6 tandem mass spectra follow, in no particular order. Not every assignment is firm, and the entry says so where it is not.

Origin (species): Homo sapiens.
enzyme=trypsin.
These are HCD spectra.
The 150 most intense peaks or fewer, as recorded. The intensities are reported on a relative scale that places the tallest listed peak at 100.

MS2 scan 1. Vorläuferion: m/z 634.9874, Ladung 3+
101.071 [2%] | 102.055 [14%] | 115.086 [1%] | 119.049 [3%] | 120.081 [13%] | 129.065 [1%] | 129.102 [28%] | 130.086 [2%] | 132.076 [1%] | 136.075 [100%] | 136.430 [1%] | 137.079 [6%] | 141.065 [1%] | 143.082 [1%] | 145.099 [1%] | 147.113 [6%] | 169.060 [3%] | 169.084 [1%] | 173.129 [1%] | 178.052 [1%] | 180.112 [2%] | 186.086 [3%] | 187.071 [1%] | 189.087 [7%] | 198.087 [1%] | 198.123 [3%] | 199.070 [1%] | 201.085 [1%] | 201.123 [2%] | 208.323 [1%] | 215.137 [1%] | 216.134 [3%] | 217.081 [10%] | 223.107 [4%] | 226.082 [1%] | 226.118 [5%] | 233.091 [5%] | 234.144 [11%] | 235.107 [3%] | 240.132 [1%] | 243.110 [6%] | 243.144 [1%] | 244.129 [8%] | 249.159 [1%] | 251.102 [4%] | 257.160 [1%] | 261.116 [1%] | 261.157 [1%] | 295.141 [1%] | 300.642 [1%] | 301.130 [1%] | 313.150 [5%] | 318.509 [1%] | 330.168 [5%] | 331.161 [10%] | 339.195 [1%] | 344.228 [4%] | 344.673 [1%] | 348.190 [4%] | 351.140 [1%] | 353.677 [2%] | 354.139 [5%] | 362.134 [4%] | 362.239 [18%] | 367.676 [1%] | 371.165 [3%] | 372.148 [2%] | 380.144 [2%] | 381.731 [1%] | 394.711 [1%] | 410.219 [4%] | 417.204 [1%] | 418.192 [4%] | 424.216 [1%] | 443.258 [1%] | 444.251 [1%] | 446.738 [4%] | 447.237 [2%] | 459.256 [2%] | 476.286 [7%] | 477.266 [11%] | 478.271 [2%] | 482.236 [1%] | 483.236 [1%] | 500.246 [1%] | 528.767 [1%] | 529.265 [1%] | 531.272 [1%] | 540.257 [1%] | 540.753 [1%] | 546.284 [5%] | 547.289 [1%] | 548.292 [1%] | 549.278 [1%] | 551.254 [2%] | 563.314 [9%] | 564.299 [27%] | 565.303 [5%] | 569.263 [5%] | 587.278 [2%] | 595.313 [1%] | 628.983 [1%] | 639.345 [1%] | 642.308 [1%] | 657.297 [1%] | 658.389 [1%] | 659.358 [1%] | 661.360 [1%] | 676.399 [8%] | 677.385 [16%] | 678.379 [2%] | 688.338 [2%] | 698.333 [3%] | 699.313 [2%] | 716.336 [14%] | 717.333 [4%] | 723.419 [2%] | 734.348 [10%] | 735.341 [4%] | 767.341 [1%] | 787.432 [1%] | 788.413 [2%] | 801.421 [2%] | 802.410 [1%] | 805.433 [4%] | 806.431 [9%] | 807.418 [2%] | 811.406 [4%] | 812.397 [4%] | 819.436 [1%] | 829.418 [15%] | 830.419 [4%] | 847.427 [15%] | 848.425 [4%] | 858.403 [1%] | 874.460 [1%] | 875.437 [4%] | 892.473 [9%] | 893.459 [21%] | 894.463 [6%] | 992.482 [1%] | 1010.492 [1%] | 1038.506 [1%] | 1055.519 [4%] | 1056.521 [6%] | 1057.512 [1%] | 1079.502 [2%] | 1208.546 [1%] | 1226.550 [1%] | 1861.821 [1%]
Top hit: EGGQKSFLYSELSN(+0.98)KSK
Confidence: almost certain
From protein: A-kinase anchor protein 4 (AKAP4, Q5JQC9); Stretches of unproven order: E1-G2, G3-Q4
Identified fragments:
immonium Y 136.075
y1-H2O 129.102
y5 564.299
y8 893.459
y3 362.239
y6 677.385
b8 847.427
b8-H2O 829.418
a1 102.055
b7-H2O 716.336
immonium F 120.081
y4 477.266
y2 234.144
b7 734.348
SE internal 217.081
SN(+0.98)K internal 331.161
y7 806.431
N(+0.98)K internal 244.129
KSFL internal 476.286
SE-CO internal 189.087
y8+i 894.463
y9 1056.521
immonium Y+i 137.079
y1 147.113
GGQ internal 243.110
y5+i 565.303
SN(+0.98)K-H2O internal 313.150
b6-H2O 569.263
y5-H2O 546.284
YS-H2O internal 233.091
b4-H2O 354.139
SEL internal 330.168
b8+i 848.425
y3-H2O 344.228
b8-H2O+i 830.419
b7-H2O+i 717.333
YS internal 251.102
YSE-H2O internal 362.134
SN(+0.98)KS internal 418.192
YS-CO internal 223.107
SFL internal 348.190
y8-H2O 875.437
b2-H2O 169.060
GQ internal 186.086
SF internal 235.107
y2-H2O 216.134
y7-H2O 788.413
b6 587.278
b4 372.148
LS internal 201.123
immonium Q 101.071
y4-H2O 459.256
y4+i 478.271
YSE internal 380.144
y1-NH3 130.086
b10-H2O 1079.502
y9-H2O 1038.506
a8 819.436
b9 1010.492
SE-H2O internal 199.070
y7-H2O^2 394.711
b9-H2O 992.482
y9^2 528.767
b3-H2O 226.082
b5 500.246
b10-H2O^2 540.257
precursor-H2O^3 628.983
b11-H2O 1208.546
b8^2 424.216
b2 187.071
LS-CO internal 173.129
b5-H2O 482.236
QK internal 257.160
b7^2 367.676
y9^2+i 529.265
y5-H2O+i 547.289
FL internal 261.157
y6^2 339.195

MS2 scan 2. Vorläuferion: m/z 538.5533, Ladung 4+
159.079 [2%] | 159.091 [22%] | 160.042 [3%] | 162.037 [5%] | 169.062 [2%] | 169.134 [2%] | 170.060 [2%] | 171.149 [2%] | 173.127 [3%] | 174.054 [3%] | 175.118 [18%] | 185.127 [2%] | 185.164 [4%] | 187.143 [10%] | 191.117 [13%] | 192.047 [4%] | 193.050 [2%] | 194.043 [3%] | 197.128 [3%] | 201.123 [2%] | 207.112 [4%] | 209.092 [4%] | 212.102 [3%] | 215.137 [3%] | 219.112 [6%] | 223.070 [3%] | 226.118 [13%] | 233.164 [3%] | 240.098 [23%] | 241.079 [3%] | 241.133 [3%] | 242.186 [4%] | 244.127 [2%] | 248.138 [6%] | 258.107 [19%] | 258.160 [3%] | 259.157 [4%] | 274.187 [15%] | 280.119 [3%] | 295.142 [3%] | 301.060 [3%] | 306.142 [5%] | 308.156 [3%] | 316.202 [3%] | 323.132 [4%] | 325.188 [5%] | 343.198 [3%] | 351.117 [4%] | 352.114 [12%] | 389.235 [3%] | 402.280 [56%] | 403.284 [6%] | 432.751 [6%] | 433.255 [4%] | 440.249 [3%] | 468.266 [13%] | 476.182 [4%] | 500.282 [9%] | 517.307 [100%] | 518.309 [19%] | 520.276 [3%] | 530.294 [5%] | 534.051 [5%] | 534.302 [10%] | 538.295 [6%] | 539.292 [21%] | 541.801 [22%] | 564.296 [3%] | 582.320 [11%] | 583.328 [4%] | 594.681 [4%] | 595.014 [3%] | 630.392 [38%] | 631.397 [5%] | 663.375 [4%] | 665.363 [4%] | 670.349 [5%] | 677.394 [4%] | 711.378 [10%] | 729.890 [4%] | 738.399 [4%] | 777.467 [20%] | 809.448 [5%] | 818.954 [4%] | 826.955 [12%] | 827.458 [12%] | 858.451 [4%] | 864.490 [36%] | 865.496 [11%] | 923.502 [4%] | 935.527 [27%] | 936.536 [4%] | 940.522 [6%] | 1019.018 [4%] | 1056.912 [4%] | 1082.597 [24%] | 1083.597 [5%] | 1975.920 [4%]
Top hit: EQIKVLN(+0.98)DKFASFIDKVR
Confidence: more likely than not
Also possible: EQIKVLNDKFASFIDKVR picked at isotope +1 - less likely
Either deamidation, or the instrument picked a heavier isotope.
From protein: Keratin, type II cytoskeletal 74 (KRT74, Q7RTS7)
Identified fragments (top candidate):
y4 517.307
y3 402.280
y5 630.392
y7 864.490
y8 935.527
y9 1082.597
b2-H2O 240.098
y9^2 541.801
y6 777.467
b2 258.107
y4+i 518.309
y1 175.118
y2 274.187
y8^2 468.266
FA-CO internal 191.117
y14^2+i 827.458
y14^2 826.955
y7+i 865.496
precursor-H2O^4+i 534.302
y4-NH3 500.282
FA internal 219.112
y7^2 432.751
y3+i 403.284
y5+i 631.397
precursor-H2O^4 534.051
b7-NH3 809.448
y9+i 1083.597
FAS internal 306.142
IK internal 242.186
y7^2+i 433.255
y8+i 936.536
y4^2 259.157
y6^2 389.235
a3 343.198
b2-NH3 241.079
DK internal 244.127

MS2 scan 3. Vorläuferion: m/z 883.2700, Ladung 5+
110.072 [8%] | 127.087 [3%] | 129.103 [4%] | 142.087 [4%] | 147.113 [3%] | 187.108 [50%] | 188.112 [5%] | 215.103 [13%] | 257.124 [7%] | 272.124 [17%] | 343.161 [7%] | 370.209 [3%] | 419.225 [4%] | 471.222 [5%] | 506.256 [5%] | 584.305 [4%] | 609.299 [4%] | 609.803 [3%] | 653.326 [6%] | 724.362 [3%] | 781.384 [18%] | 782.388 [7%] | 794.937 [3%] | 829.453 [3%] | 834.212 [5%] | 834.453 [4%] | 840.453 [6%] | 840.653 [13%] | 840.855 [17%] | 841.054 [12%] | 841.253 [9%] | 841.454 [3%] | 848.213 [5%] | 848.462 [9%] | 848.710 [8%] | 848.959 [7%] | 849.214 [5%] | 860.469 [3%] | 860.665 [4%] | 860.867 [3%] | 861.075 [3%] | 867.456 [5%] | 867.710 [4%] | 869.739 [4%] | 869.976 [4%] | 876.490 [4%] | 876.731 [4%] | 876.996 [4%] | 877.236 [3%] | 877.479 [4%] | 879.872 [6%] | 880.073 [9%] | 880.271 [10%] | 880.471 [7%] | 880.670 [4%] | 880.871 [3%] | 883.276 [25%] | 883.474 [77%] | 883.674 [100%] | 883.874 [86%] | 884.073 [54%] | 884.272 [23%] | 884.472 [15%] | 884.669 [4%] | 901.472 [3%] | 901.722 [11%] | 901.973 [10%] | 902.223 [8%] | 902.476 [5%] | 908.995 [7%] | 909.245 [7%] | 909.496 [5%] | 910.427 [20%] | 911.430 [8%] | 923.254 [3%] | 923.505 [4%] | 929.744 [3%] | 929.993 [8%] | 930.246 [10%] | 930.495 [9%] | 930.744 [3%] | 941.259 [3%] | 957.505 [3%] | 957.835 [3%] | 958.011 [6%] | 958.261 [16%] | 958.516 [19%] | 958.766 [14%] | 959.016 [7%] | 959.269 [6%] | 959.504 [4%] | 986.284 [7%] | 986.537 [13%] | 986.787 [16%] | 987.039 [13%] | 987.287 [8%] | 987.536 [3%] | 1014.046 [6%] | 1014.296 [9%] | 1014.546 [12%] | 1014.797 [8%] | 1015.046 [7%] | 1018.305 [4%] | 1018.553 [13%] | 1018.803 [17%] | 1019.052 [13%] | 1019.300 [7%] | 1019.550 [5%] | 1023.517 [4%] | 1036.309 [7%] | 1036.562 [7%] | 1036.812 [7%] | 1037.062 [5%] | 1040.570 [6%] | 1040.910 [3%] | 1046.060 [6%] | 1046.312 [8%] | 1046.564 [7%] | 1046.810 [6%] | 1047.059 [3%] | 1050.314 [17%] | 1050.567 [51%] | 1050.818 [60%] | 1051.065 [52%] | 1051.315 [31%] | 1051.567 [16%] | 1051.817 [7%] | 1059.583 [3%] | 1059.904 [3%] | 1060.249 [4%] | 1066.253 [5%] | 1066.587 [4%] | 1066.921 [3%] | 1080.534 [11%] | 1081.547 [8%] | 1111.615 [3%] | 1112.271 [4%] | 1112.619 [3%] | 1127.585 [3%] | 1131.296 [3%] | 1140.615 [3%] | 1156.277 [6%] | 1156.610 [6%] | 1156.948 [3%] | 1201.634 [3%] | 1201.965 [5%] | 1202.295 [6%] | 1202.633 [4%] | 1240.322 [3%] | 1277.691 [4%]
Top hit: DVGAQILLHSHKKDILMHRWRYPSLSLHGIEGAFSGSGAK
Confidence: highly likely
From protein: Cytosolic non-specific dipeptidase (CNDP2, Q96KP4); Stretches of unproven order: D1-V2, H9-D14, I15-L27, G36-A39
Identified fragments:
precursor^5+2i 883.674
precursor^5+3i 883.874
precursor^5+i 883.474
a2 187.108
precursor^5 883.276
y10 910.427
y9 781.384
y38^5+2i 840.855
b3 272.124
b2 215.103
y38^5+i 840.653
y38^5+3i 841.054
y12 1080.534
precursor-NH3^5+2i 880.271
precursor-NH3^5+i 880.073
immonium H 110.072
y10+i 911.430
y12+i 1081.547
precursor-NH3^5+3i 880.471
b4 343.161
GAQ internal 257.124
y9+i 782.388
y7 653.326
precursor-NH3^5 879.872
y38^5 840.453
y32^3+2i 1202.295
y6 506.256
y32^3+i 1201.965
b5 471.222
a2+i 188.112
b16-NH3^2 876.490
b16-NH3^2+i 876.996
y5 419.225
y13^2 609.299
y32^3+3i 1202.633
b6 584.305
y11 1023.517
y1-H2O 129.103
y26^3+i 957.835
b28^3 1111.615
y1 147.113
y26^3 957.505
y8 724.362
GAQI internal 370.209
y13^2+i 609.803
y32^3 1201.634

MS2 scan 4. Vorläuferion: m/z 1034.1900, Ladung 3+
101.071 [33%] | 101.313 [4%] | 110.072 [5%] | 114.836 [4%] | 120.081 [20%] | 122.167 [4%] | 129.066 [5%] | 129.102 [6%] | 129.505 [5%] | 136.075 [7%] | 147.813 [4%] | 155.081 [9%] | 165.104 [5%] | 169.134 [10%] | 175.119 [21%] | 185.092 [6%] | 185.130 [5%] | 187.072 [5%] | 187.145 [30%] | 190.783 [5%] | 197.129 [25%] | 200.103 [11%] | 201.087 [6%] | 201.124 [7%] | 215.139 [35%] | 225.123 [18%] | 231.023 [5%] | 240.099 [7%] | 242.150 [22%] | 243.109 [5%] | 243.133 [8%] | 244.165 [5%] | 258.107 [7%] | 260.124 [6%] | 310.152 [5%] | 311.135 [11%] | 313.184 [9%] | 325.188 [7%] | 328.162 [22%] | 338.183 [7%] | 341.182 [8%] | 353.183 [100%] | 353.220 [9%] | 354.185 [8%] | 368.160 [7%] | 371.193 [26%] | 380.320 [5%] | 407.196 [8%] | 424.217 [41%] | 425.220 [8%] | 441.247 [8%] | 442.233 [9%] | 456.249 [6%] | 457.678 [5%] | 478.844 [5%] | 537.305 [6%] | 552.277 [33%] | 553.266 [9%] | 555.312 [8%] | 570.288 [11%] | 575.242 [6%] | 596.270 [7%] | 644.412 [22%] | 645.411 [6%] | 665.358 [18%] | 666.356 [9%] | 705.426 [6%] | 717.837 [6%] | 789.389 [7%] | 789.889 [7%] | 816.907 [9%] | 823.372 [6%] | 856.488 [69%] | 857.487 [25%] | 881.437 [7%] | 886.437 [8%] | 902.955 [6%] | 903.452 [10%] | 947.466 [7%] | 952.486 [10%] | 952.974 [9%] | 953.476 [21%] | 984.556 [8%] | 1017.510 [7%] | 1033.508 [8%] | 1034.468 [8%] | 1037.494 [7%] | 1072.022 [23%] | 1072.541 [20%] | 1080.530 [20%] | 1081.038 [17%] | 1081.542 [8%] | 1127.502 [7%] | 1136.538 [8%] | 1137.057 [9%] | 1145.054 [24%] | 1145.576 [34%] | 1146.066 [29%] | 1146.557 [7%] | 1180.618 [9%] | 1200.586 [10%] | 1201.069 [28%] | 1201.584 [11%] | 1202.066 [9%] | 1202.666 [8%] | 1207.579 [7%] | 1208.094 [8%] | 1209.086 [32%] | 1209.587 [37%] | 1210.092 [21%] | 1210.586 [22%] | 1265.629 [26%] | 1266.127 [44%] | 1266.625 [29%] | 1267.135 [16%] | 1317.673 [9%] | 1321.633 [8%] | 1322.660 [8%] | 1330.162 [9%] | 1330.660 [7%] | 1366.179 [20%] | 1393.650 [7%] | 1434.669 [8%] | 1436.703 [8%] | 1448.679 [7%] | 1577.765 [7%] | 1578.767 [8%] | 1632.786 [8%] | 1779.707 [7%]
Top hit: ELQAQLQEQQVQVEMDMSKPDLTAALR picked at isotope +1
Confidence: highly likely
From protein: Desmin (DES, P17661); Stretches of unproven order: E1-L2, Q12-V13, E14-M15, M17-K19, P20-D21, L22-L26
Identified fragments:
b3-H2O 353.183
y8 856.488
y22^2+i 1266.127
b4-H2O 424.217
y21^2+i 1209.587
a2 215.139
b5-H2O 552.277
immonium Q 101.071
y21^2 1209.086
y22^2+2i 1266.625
y22^2 1265.629
b3 371.193
y8+i 857.487
y20^2 1145.054
y19-NH3^2 1072.022
y21^2+3i 1210.586
LQ internal 242.150
y6 644.412
QAQ internal 328.162
y21^2+2i 1210.092
y1 175.119
y19^2 1080.530
b6-H2O 665.358
b2-H2O 225.123
y19^2+i 1081.038
y22^2+3i 1267.135
QA internal 200.103
b5 570.288
y16^2+i 903.452
y21-NH3^2 1200.586
y17^2 952.486
b6-H2O+i 666.356
b5-NH3 553.266
b4 442.233
LQA internal 313.184
y12 1317.673
y19^2+2i 1081.542
y20-NH3^2 1136.538
b2 243.133
b3-H2O+i 354.185
LQAQ internal 441.247
KPD internal 341.182
b4-H2O+i 425.220
y11 1202.666
y14+i 1578.767
y14^2+i 789.889
y14 1577.765
y14^2 789.389
QE internal 258.107
QE-H2O internal 240.099
y16^2 902.955
VQVE internal 456.249
y6+i 645.411
AL internal 185.130

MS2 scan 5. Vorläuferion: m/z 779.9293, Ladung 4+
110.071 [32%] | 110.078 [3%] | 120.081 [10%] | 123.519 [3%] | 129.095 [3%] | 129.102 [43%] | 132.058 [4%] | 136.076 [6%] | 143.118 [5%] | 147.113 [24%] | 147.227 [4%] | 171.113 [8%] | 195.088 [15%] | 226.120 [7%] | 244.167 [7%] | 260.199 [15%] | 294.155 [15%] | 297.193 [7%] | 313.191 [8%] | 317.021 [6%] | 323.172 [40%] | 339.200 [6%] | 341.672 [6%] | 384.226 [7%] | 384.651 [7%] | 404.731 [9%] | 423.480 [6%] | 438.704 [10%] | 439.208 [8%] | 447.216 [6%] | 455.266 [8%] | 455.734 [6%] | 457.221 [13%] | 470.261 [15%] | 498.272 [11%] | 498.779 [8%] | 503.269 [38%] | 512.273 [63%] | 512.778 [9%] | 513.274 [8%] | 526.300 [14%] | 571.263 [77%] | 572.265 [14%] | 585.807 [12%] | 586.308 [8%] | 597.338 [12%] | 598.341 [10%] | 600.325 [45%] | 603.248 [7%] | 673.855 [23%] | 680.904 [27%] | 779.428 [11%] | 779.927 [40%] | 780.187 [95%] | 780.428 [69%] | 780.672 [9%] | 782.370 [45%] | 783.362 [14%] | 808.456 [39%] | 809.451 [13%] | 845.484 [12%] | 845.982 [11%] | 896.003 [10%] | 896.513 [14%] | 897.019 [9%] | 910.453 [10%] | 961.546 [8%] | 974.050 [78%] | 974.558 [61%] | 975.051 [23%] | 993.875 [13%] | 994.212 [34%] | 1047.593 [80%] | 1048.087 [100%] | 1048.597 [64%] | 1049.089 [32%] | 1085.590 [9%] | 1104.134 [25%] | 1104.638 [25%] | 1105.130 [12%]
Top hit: HGVYNPNKIFGVTTLDIVRANTFVAELK
Confidence: almost certain
From protein: Malate dehydrogenase, mitochondrial (MDH2, P40926); Stretches of unproven order: P6-N7, G11-V12, T14-D16, I17-E26
Identified fragments:
y19^2+i 1048.087
y19^2 1047.593
y18^2 974.050
b5 571.263
y19^2+2i 1048.597
b9^2 512.273
y18^2+i 974.558
b7 782.370
y1-H2O 129.102
precursor^4 779.927
b9-H2O^2 503.269
y27^3+i 994.212
immonium H 110.071
y19^2+3i 1049.089
y12^2 680.904
y20^2 1104.134
y20^2+i 1104.638
y1 147.113
y2 260.199
b2 195.088
b3 294.155
b5+i 572.265
y27^3 993.875
b4 457.221
y20^2+2i 1105.130
y15^2 845.484
b10^2 585.807
y15^2+i 845.982
b8 910.453
immonium F 120.081
y16^2 896.003
b9^2+i 512.778
b10^2+i 586.308
VA internal 171.113
b8-NH3^2 447.216
b8^2 455.734
immonium Y 136.076
VA-CO internal 143.118

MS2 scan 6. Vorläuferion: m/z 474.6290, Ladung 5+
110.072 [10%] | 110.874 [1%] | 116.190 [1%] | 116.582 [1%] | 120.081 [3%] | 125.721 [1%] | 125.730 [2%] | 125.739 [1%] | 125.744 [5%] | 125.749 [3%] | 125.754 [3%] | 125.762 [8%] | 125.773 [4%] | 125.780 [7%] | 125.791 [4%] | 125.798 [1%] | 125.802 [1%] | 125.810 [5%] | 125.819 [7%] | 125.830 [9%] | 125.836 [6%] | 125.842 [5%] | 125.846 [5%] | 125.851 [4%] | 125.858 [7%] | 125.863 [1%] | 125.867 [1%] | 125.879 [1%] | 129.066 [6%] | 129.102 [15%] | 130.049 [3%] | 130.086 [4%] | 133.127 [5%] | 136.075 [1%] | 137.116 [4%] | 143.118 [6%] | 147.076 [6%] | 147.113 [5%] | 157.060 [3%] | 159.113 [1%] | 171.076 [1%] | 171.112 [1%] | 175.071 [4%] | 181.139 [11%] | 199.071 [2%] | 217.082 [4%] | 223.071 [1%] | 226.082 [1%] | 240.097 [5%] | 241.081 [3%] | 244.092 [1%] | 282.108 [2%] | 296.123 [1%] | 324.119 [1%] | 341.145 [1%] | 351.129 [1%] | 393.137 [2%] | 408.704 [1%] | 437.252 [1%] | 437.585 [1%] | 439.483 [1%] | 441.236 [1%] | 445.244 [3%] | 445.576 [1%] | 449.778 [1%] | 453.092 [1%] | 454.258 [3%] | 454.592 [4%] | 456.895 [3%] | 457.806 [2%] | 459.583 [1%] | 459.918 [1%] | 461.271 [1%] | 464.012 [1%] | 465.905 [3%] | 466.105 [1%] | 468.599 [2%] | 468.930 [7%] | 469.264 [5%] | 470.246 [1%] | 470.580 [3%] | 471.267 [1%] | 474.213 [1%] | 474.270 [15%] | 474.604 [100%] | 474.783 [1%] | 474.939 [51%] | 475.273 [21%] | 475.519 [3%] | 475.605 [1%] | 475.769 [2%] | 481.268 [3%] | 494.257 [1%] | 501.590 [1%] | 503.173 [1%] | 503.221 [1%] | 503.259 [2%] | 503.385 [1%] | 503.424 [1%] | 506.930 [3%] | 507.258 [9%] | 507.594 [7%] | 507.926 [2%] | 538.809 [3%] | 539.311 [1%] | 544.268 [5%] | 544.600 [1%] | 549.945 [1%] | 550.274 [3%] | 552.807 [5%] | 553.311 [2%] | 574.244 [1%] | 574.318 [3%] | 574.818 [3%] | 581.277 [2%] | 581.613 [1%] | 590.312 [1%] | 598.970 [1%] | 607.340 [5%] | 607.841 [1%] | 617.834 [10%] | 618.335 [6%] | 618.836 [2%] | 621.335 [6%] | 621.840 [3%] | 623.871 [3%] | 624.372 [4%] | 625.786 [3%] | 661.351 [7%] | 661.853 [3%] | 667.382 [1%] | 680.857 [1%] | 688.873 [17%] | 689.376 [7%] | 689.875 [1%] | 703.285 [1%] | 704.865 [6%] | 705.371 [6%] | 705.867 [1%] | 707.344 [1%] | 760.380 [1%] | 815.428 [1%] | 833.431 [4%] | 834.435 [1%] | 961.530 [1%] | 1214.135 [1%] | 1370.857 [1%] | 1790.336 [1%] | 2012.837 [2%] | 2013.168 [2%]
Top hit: NDKSEEEQSSSSVKKDETNVK picked at isotope +1
Confidence: highly likely
From protein: Heterogeneous nuclear ribonucleoproteins C1/C2 (HNRNPC, P07910); Stretches of unproven order: N1-E5, E7-Q8, S12-V13, K15-D16, T18-V20
Identified fragments:
y1-H2O 129.102
y11^2 617.834
y12^2 661.351
y11^2+i 618.335
y13^2+i 705.371
y13^2 704.865
y1 147.113
y7 833.431
y1-NH3 130.086
y10^2 574.318
y12^2+i 661.853
y10^2+i 574.818
y8^2 481.268
y13^3+i 470.580
y11^2+2i 618.836
b3-NH3 341.145
y5 590.312
b3-NH3^2 171.076
b6 703.285
y7+i 834.435
y7-H2O 815.428
y12^3 441.236
y4 461.271
y7-NH3^2 408.704
y13^3 470.246
y13^2+2i 705.867
y8 961.530
y14-NH3^2 760.380
b5 574.244